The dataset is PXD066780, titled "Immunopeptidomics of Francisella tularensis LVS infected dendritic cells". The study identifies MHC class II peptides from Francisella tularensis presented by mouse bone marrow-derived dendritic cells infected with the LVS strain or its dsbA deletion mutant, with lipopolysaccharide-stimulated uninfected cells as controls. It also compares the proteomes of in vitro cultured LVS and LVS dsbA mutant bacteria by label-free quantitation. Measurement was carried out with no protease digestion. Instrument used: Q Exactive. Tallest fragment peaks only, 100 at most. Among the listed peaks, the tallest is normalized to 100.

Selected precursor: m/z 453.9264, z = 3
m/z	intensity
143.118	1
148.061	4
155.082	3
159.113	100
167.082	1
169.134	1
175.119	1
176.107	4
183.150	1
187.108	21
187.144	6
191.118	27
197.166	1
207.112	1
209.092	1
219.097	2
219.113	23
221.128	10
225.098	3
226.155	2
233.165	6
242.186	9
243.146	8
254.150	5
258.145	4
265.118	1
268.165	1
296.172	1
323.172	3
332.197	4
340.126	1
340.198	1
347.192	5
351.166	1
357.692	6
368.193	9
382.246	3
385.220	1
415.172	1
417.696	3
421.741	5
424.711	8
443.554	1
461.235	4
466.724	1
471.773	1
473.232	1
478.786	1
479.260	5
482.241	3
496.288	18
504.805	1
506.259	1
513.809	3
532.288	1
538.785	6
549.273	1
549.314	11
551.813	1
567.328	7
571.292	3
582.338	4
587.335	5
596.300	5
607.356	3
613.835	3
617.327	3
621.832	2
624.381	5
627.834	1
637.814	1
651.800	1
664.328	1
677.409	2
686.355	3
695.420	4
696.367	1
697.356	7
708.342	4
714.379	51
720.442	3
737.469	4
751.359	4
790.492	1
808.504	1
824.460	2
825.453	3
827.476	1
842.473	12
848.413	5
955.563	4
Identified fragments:
148.06 → y1
155.08 → int. PG
159.11 → a2
187.11 → b2
191.12 → int. AF-CO
219.10 → y2
219.11 → int. AF
226.16 → int. KP
242.19 → int. IK
243.15 → int. NK
254.15 → int. PGV
258.15 → b3
332.20 → int. AFI
347.19 → y3
357.69 → y7 2+
368.19 → int. PGVN
382.25 → int. KPGV
421.74 → y8 2+
461.24 → y4
496.29 → int. PGVNK
551.81 → y10 2+
567.33 → int. PGVNKA
587.34 → y11 2+
617.33 → y6
696.37 → y7-H2O
697.36 → y7-NH3
714.38 → y7
824.46 → y8-H2O
825.45 → y8-NH3
842.47 → y8
955.56 → y9
Best hit: SVAFIKPGVNKAE
How sure: 99%
Modifications: none; Monoisotopic mass: 1358.7558 Da; Precursor error: +1.2 ppm; From protein: SLAM family member 5 (Cd84, Q18PI6); Protein's organism: Mus musculus; Order taken from the database: S1-V2, G8-V9